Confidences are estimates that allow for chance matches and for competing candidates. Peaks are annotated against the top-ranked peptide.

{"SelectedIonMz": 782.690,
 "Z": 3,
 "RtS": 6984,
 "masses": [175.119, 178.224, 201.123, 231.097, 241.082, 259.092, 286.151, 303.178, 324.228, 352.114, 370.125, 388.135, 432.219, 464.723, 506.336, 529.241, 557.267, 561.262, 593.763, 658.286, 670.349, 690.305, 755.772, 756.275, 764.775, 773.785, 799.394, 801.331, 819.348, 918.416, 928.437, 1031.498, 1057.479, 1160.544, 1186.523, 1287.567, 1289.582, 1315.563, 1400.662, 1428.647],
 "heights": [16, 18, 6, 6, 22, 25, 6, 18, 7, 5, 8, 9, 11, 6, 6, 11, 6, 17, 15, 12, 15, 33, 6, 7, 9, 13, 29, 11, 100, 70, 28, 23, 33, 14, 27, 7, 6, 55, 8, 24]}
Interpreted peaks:
  175.119 y1
  231.097 int EE-CO
  241.082 int EE-H2O
  259.092 int EE
  286.151 y2-NH3
  303.178 y2
  370.125 int EEE-H2O
  388.135 int EEE
  432.219 y3
  464.723 b8++
  529.241 b9++
  557.267 b5
  561.262 y4
  593.763 b10++
  658.286 b11++
  670.349 b6
  690.305 y5
  799.394 b7
  801.331 y6-H2O
  819.348 y6
  918.416 y7
  928.437 b8
  1031.498 y8
  1057.479 b9
  1160.544 y9
  1186.523 b10
  1287.567 a11
  1289.582 y10
  1315.563 b11
  1428.647 b12
Possible sequences:
1) AAREELEEEEELVEEEEQR	0.99
Chemical formula: C95H152N26O43 | Monoisotopic mass: 2345.0507 Da | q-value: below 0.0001 | From protein: Pleckstrin homology domain-containing family G member 3 (Plekhg3, Q4VAC9)

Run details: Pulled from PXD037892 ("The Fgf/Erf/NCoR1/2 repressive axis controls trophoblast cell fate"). The sample is from Mus musculus. Experimental condition: strain: TSGFP trophoblast stem cell line; material: trophoblast stem cells; genotype: Tbl1x-3xFlag overexpression; treatment: PD0325901; dose: 3 µM; extract: anti-FLAG co-immunoprecipitation of nuclear extract, on-bead digest; method: Orbitrap Fusion Lumos. The sample was digested using trypsin. The fragments were produced by HCD.